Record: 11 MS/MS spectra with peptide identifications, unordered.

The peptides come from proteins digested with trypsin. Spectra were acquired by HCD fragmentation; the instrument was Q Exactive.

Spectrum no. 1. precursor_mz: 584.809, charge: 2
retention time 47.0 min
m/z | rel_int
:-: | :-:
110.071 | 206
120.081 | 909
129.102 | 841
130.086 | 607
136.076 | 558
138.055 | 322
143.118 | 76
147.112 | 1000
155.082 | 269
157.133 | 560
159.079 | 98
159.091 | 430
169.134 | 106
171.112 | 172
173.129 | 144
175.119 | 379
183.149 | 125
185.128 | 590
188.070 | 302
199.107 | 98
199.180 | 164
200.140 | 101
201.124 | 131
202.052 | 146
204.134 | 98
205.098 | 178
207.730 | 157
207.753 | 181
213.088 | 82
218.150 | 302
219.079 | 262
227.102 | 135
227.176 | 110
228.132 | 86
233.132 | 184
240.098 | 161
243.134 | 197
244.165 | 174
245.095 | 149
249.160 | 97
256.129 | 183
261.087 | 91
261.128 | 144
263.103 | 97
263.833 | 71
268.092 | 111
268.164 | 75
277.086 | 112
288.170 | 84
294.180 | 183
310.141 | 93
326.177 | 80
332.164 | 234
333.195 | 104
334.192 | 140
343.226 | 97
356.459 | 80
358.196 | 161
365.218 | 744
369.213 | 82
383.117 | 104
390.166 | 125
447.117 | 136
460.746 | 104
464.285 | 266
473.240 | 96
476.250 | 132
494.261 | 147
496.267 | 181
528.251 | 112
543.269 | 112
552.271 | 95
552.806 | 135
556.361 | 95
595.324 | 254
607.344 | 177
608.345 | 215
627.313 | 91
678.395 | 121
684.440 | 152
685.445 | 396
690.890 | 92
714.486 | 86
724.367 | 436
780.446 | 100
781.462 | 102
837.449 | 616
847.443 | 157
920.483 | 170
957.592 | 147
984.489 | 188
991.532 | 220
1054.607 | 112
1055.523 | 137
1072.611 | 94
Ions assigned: 120.081 imm. F | 129.102 y1-H2O | 130.086 y1-NH3 | 147.112 y1 | 157.133 a2 | 185.128 b2 | 200.140 y2-H2O | 201.124 y2-NH3 | 218.150 y2 | 268.164 b3-CH4SO | 332.164 b3 | 365.218 y3 | 390.166 int. M[Oxidation]LE | 464.285 y4 | 473.240 int. LEMV | 552.806 parent-CH4SO(2+) | 595.324 y5 | 724.367 y6 | 837.449 y7 | 920.483 y8-CH4SO | 984.489 y8 | 991.532 y9-CH4SO | 1055.523 y9
Putative IDs: {"IAM[Oxidation]LEMVFAK": "99%"}
Calculated mass: 1167.6032 Da; Intensity explained: 44%; Backbone bonds with an ion: 9 of 9

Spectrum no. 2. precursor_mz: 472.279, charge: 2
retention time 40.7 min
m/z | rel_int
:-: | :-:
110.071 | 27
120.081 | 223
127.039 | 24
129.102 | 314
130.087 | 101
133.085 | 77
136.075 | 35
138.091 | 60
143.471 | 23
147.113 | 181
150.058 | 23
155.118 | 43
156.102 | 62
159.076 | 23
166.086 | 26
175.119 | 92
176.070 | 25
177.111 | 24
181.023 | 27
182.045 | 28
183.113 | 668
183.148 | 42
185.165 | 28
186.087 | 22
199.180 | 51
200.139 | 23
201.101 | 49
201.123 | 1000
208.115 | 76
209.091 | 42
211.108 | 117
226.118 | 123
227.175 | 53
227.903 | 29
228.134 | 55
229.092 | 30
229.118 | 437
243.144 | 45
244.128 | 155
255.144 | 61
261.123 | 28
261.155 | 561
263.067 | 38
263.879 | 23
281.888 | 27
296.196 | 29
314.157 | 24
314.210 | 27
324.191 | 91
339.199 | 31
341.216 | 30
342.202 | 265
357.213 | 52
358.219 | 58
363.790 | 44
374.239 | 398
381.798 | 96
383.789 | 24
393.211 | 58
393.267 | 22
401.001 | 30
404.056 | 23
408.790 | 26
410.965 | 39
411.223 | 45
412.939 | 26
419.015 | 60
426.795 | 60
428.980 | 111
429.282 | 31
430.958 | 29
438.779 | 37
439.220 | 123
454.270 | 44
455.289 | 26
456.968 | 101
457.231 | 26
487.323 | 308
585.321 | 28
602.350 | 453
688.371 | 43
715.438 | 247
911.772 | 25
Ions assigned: 129.102 y1-H2O | 130.087 y1-NH3 | 147.113 y1 | 199.180 int. IL-CO | 200.139 int. LN-CO | 201.123 a2 | 211.108 b2-H2O | 227.175 int. IL | 228.134 int. LN | 229.118 b2 | 243.144 y2-H2O | 244.128 y2-NH3 | 261.155 y2 | 314.210 a3 | 324.191 b3-H2O | 341.216 int. ILN | 342.202 b3 | 357.213 y3-NH3 | 358.219 y6(2+) | 374.239 y3 | 439.220 b4-H2O | 455.289 int. LDIL | 457.231 b4 | 487.323 y4 | 585.321 y5-NH3 | 602.350 y5 | 715.438 y6
Putative IDs: {"EVLDILNK": "99%"}
Calculated mass: 942.5386 Da; Intensity explained: 62%; Backbone bonds with an ion: 6 of 7

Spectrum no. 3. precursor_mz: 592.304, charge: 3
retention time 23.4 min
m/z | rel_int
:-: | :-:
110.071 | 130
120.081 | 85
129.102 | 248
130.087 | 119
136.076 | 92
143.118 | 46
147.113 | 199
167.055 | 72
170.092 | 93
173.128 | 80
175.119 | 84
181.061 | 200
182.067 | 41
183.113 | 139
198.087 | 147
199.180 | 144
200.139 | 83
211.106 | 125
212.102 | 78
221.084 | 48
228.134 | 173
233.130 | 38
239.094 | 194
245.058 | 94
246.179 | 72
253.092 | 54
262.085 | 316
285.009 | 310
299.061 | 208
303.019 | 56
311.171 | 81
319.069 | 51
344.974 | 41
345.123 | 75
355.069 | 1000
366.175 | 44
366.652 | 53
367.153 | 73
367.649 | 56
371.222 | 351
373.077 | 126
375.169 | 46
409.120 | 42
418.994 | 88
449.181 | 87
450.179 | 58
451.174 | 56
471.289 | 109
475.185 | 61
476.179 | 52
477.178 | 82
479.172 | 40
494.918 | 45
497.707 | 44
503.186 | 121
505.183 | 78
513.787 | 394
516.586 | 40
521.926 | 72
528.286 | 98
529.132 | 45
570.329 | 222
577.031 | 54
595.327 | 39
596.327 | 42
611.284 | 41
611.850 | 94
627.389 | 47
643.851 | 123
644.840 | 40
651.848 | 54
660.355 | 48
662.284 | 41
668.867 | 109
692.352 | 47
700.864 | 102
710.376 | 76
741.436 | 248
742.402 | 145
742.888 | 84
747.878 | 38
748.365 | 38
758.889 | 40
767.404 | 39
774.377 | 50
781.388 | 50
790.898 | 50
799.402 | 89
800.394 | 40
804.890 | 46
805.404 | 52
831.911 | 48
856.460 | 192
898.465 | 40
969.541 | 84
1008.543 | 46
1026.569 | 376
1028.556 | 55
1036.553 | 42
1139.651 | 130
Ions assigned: 129.102 y1-H2O | 130.087 y1-NH3 | 147.113 y1 | 200.139 a2 | 211.106 b2-NH3 | 228.134 b2 | 246.179 y2 | 311.171 b3-CH4SO | 371.222 y6(2+) | 375.169 b3 | 409.120 int. M[Oxidation]NM[Oxidation] | 471.289 y4 | 513.787 y9(2+) | 570.329 y10(2+) | 611.850 y11-CH4SO(2+) | 627.389 y5 | 643.851 y11(2+) | 668.867 y12-CH4SO(2+) | 692.352 y12-NH3(2+) | 700.864 y12(2+) | 741.436 y6 | 774.377 y13(2+) | 856.460 y7 | 969.541 y8 | 1008.543 y9-H2O | 1026.569 y9 | 1139.651 y10
Putative IDs: {"INM[Oxidation]NM[Oxidation]IGLDNRPQVK": "99%"}
Calculated mass: 1773.8866 Da; Intensity explained: 37%; Backbone bonds with an ion: 12 of 14

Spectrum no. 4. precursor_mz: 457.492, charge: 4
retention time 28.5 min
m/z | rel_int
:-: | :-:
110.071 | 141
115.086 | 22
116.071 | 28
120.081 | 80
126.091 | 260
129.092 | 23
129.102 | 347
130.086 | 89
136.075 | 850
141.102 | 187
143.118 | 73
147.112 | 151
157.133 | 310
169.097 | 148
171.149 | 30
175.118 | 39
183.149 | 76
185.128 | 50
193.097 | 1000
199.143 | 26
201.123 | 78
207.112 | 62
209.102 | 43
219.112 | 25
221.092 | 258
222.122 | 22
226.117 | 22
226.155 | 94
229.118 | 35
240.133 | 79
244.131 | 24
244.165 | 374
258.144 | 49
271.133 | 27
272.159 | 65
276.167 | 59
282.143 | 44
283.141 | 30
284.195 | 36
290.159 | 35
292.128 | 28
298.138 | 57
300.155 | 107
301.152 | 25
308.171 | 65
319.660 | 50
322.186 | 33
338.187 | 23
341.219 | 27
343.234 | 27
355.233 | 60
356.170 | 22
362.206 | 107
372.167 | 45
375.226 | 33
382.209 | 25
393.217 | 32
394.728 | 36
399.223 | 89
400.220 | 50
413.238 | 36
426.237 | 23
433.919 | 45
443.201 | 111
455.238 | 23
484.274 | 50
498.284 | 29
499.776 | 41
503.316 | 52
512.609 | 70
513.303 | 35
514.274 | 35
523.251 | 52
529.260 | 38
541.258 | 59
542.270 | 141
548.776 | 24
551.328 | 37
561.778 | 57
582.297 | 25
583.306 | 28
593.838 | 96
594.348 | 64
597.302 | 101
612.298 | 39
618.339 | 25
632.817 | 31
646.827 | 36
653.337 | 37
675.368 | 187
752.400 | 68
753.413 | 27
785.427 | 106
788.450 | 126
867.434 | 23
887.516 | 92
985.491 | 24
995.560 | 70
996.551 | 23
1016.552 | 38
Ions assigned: 110.071 imm. H | 120.081 imm. F | 129.102 y1-H2O | 130.086 y1-NH3 | 136.075 imm. Y | 141.102 int. AP-CO | 147.112 y1 | 169.097 int. AP | 193.097 a2 | 201.123 int. IS | 209.102 int. HA | 221.092 b2 | 226.155 y2-H2O | 240.133 int. APA | 244.165 y2 | 258.144 int. EK | 276.167 y5(2+) | 292.128 b3 | 298.138 int. PAE | 308.171 int. HAV | 343.234 y3 | 356.170 int. FHA | 372.167 int. SFH | 393.217 y7(2+) | 443.201 int. SFHA | 455.238 int. FHAV | 498.284 y9(2+) | 512.609 y14(3+) | 541.258 int. PAEKD | 551.328 y5 | 582.297 int. PISFH | 653.337 int. PISFHA | 675.368 y12-H2O(2+) | 785.427 y7 | 995.560 y9
Putative IDs: {"GYAPAEKDPISFHAVPK": "99%"}
Calculated mass: 1825.9363 Da; Intensity explained: 59%; Backbone bonds with an ion: 8 of 16

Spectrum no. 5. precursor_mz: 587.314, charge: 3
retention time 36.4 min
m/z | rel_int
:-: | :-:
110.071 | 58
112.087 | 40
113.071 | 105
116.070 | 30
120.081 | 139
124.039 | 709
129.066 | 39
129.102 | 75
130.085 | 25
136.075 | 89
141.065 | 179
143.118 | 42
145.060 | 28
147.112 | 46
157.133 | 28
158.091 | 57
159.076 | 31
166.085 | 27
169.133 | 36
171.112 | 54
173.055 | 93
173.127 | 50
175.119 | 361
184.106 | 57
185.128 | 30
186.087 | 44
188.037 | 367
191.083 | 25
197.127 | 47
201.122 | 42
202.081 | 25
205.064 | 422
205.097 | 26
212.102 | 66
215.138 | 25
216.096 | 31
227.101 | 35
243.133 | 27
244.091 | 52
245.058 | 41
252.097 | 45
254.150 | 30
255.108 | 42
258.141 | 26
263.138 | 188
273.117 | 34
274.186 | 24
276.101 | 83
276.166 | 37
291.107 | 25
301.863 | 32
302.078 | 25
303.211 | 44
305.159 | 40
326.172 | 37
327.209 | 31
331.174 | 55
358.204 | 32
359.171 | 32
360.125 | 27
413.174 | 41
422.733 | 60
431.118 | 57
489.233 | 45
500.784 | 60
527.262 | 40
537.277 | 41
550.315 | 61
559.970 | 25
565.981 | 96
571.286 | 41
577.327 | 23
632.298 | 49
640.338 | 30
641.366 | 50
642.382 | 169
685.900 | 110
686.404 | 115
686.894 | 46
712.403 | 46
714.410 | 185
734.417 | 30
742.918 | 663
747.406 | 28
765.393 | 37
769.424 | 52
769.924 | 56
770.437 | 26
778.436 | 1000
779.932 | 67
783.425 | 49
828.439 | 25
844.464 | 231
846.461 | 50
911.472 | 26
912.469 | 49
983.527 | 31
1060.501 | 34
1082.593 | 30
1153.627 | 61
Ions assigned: 112.087 imm. R-NH3 | 120.081 imm. F | 129.066 int. AG | 141.065 b2-CH4SO | 143.118 int. AV-CO | 145.060 int. GS | 157.133 int. IA-CO | 158.091 y1-NH3 | 159.076 int. SA | 171.112 int. AV | 173.127 int. SI-CO | 175.119 y1 | 185.128 int. IA | 186.087 int. AGG | 201.122 int. SI | 202.081 int. GGS | 205.064 b2 | 212.102 b3-CH4SO | 216.096 int. GSA | 273.117 int. AGGS | 276.101 b3 | 305.159 y2-NH3 | 413.174 b6-CH4SO | 422.733 y8(2+) | 500.784 y9(2+) | 537.277 y5 | 550.315 y10(2+) | 565.981 parent-CH4SO(3+) | 577.327 y11-NH3(2+) | 642.382 y12(2+) | 685.900 y13(2+) | 686.404 y13(2+)+i | 714.410 y14(2+) | 742.918 y15(2+) | 747.406 y7 | 769.424 y16-H2O(2+) | 769.924 y16-NH3(2+) | 778.436 y16(2+) | 844.464 y8
Putative IDs: {"GM[Oxidation]AGGSIAVRPPIGSAFR": "99%"}
Calculated mass: 1758.9199 Da; Intensity explained: 57%; Backbone bonds with an ion: 11 of 17

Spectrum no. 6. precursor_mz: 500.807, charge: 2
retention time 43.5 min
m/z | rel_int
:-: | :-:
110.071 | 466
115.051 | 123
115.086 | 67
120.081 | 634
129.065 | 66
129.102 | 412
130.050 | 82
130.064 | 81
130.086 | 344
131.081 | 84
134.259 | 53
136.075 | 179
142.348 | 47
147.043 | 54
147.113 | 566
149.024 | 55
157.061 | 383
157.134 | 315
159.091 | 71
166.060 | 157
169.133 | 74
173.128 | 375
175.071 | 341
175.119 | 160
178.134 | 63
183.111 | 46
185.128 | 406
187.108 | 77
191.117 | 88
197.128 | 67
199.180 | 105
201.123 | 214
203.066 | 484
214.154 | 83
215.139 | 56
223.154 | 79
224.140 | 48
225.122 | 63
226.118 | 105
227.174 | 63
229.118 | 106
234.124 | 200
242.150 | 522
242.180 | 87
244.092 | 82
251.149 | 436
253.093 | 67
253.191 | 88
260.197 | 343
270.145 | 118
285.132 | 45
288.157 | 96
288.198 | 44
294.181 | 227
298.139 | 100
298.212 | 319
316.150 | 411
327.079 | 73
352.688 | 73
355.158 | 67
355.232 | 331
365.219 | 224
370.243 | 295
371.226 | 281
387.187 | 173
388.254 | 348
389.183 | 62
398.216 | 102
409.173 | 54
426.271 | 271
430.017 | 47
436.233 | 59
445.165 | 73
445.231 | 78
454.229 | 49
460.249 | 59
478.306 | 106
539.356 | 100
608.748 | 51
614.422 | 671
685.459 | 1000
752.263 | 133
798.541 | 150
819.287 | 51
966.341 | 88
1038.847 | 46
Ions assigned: 129.102 y1-H2O | 130.086 y1-NH3 | 147.113 y1 | 175.071 a2 | 203.066 b2 | 260.197 y2 | 288.157 a3 | 298.139 b3-H2O | 298.212 int. IAL | 316.150 b3 | 355.232 int. LIQ | 370.243 y3-H2O | 371.226 y3-NH3 | 387.187 b4 | 388.254 y3 | 426.271 int. ALIQ | 614.422 y5 | 685.459 y6 | 798.541 y7
Putative IDs: {"SDIALIQLK": "99%"}
Calculated mass: 999.5964 Da; Intensity explained: 44%; Backbone bonds with an ion: 6 of 8

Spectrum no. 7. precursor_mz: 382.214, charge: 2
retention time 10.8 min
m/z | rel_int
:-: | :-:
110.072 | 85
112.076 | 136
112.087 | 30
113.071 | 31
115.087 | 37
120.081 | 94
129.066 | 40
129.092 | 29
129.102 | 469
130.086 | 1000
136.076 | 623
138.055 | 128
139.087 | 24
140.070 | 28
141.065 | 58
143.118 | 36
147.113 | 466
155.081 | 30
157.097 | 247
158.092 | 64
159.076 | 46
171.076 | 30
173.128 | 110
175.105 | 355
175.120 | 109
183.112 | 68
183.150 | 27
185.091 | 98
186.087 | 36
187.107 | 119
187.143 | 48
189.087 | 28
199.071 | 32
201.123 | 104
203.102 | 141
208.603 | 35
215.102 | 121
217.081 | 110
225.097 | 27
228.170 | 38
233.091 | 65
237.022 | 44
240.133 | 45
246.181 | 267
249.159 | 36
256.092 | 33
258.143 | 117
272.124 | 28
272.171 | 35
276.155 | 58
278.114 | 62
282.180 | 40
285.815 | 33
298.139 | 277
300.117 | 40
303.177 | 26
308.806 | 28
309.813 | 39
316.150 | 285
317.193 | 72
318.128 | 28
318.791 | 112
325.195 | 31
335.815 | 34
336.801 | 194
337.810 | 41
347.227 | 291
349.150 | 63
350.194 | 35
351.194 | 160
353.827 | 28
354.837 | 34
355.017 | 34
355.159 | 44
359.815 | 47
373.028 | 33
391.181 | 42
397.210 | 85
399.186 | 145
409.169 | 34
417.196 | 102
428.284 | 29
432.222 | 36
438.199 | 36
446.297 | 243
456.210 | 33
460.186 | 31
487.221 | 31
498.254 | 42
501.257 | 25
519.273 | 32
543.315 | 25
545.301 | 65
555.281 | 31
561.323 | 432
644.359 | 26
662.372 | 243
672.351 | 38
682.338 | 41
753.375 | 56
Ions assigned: 129.102 y1-H2O | 130.086 y1-NH3 | 147.113 y1 | 175.105 a2 | 185.091 b2-H2O | 203.102 b2 | 228.170 y2-H2O | 246.181 y2 | 298.139 int. TDV-H2O | 300.117 b3-H2O | 316.150 int. TDV | 318.128 b3 | 347.227 y3 | 399.186 b4-H2O | 417.196 b4 | 428.284 y4-H2O | 446.297 y4 | 543.315 y5-H2O | 561.323 y5 | 644.359 y6-H2O | 662.372 y6
Putative IDs: {"TTDVTVK": "99%"}
Calculated mass: 762.4123 Da; Intensity explained: 50%; Backbone bonds with an ion: 6 of 6

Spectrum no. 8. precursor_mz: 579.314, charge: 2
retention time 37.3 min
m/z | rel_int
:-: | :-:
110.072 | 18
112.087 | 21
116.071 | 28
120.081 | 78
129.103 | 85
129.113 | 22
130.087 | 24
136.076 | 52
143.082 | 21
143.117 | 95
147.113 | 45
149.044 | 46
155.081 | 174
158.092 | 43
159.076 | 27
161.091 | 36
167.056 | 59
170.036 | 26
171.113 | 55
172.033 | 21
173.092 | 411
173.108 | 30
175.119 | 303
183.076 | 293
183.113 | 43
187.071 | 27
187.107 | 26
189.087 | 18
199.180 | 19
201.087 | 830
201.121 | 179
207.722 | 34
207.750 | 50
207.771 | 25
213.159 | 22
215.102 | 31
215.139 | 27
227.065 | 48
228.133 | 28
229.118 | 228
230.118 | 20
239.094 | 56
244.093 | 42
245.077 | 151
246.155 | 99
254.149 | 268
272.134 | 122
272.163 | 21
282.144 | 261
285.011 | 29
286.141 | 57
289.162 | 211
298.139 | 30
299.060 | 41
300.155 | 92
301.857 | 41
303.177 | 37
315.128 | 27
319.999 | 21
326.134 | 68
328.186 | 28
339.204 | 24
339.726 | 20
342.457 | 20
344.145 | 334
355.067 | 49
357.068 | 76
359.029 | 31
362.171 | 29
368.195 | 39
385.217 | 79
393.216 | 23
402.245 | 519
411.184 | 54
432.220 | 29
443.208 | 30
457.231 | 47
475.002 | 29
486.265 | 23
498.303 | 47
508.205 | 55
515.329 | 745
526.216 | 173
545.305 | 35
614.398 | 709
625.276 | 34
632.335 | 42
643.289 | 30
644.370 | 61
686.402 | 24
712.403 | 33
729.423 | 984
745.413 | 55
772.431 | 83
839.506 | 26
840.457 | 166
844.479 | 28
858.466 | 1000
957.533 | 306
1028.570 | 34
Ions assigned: 112.087 imm. R-NH3 | 129.113 imm. R | 143.117 int. AV-CO | 158.092 y1-NH3 | 171.113 int. AV | 173.092 a2 | 175.119 y1 | 183.076 b2-H2O | 187.107 int. DV-CO | 201.087 b2 | 201.121 int. VE-CO | 213.159 int. VI | 215.102 int. DV | 227.065 int. ED-H2O | 228.133 int. LN | 229.118 int. VE | 245.077 int. ED | 272.134 y2-NH3 | 272.163 a3 | 282.144 b3-H2O | 289.162 y2 | 300.155 b3 | 326.134 int. VED-H2O | 328.186 int. DVI | 344.145 int. VED | 385.217 y3-NH3 | 402.245 y3 | 411.184 b4-H2O | 457.231 int. EDVI | 498.303 y4-NH3 | 515.329 y4 | 526.216 b5-H2O | 614.398 y5 | 625.276 b6-H2O | 643.289 b6 | 712.403 y6-NH3 | 729.423 y6 | 840.457 y7-H2O | 858.466 y7 | 957.533 y8 | 1028.570 y9
Putative IDs: {"EAVEDVILNR": "99%"}
Calculated mass: 1156.6088 Da; Intensity explained: 77%; Backbone bonds with an ion: 9 of 9

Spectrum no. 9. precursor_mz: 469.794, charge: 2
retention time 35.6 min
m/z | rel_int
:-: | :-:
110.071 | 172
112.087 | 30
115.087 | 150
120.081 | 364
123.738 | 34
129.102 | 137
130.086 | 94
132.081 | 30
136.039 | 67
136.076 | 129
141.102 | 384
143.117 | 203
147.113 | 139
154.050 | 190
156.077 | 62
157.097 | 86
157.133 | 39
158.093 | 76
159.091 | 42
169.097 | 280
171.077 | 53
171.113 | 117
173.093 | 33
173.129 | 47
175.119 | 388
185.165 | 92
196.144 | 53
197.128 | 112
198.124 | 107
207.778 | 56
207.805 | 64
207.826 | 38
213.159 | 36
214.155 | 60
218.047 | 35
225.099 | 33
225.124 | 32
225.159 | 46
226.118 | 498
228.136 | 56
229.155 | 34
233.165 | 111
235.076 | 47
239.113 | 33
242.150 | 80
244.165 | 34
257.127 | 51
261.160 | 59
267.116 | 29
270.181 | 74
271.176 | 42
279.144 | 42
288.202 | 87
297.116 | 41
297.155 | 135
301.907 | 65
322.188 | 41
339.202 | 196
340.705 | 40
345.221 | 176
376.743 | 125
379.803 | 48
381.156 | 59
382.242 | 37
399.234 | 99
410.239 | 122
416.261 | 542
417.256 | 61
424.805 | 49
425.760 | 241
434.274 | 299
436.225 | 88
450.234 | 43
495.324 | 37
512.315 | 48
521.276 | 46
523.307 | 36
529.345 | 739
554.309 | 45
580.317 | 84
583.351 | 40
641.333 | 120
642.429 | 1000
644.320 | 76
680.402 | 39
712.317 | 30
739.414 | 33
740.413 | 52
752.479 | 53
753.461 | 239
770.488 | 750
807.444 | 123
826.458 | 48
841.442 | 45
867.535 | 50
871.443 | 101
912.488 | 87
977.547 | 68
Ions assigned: 112.087 imm. R-NH3 | 141.102 a2 | 143.117 int. GL-CO | 158.093 y1-NH3 | 169.097 b2 | 171.113 int. GL | 175.119 y1 | 198.124 int. PQ-CO | 214.155 int. QL-CO | 226.118 int. PQ | 242.150 int. QL | 271.176 y2-NH3 | 279.144 b3-H2O | 288.202 y2 | 297.155 b3 | 339.202 int. PQL | 345.221 y3 | 382.242 a4 | 399.234 y4-NH3 | 410.239 b4 | 416.261 y4 | 425.760 y8-NH3(2+) | 434.274 y8(2+) | 512.315 y5-NH3 | 529.345 y5 | 642.429 y6 | 753.461 y7-NH3 | 770.488 y7 | 867.535 y8
Putative IDs: {"APQLIAGLR": "90%", "APQLIAGIR": "10%"}
Calculated mass: 937.5709 Da; Intensity explained: 59%; Backbone bonds with an ion: 8 of 8

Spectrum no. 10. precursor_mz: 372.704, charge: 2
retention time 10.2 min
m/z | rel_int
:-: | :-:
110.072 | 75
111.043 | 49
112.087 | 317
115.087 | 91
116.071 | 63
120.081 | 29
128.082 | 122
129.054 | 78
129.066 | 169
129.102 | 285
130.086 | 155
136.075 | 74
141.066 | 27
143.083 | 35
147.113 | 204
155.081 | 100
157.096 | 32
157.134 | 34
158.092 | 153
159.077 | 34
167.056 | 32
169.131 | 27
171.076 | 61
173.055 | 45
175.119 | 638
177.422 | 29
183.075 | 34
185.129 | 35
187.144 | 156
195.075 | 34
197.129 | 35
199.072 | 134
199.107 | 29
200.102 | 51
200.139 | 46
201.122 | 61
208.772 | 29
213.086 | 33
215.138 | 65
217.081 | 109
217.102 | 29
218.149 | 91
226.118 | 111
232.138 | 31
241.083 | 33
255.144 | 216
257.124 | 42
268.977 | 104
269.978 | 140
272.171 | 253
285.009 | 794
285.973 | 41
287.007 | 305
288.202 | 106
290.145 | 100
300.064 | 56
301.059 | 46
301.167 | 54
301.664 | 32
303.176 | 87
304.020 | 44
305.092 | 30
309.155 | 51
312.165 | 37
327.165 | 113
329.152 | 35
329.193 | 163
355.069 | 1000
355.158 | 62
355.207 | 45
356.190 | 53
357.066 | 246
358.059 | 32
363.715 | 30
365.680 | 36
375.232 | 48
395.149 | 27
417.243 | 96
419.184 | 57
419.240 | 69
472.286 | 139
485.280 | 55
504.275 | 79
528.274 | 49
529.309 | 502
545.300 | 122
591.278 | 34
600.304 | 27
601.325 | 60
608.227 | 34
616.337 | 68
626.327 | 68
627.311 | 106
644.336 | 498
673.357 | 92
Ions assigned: 112.087 imm. R-NH3 | 129.066 b2 | 158.092 y1-NH3 | 175.119 y1 | 200.102 b3 | 288.202 y2 | 417.243 y3 | 528.274 y4-NH3 | 545.300 y4 | 616.337 y5 | 673.357 y6
Putative IDs: {"AGAQELR": "90%"}
Calculated mass: 743.3926 Da; Intensity explained: 17%; Backbone bonds with an ion: 6 of 6

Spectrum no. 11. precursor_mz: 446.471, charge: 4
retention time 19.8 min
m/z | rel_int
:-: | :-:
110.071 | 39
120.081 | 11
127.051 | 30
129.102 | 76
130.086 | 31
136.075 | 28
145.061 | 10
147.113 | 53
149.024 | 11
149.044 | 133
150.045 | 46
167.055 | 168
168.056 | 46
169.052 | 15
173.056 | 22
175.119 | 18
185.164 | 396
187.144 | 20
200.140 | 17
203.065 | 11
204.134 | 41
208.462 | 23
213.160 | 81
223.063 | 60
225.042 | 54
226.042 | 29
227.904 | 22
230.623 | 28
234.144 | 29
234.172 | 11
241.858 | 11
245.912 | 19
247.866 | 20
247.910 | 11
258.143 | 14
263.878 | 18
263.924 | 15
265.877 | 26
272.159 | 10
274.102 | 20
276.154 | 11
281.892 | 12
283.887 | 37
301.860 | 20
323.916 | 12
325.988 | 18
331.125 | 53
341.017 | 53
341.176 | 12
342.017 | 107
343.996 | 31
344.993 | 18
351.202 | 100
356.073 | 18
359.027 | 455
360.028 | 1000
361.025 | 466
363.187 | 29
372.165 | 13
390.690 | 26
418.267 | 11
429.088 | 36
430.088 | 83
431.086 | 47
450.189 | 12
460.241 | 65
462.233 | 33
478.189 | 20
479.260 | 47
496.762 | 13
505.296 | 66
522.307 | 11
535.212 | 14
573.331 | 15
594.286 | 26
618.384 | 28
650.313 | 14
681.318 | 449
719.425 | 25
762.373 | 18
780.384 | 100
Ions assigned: 110.071 imm. H | 129.102 y1-H2O | 130.086 y1-NH3 | 136.075 imm. Y | 147.113 y1 | 230.623 y4(2+) | 258.143 y2-H2O | 276.154 y2 | 363.187 y3 | 372.165 b3 | 390.690 b7(2+) | 460.241 y4 | 496.762 b9(2+) | 762.373 b7-H2O | 780.384 b7
Putative IDs: {"AYHAISHLVESDPSEK": "90%"}
Calculated mass: 1781.8584 Da; Intensity explained: 10%; Backbone bonds with an ion: 7 of 15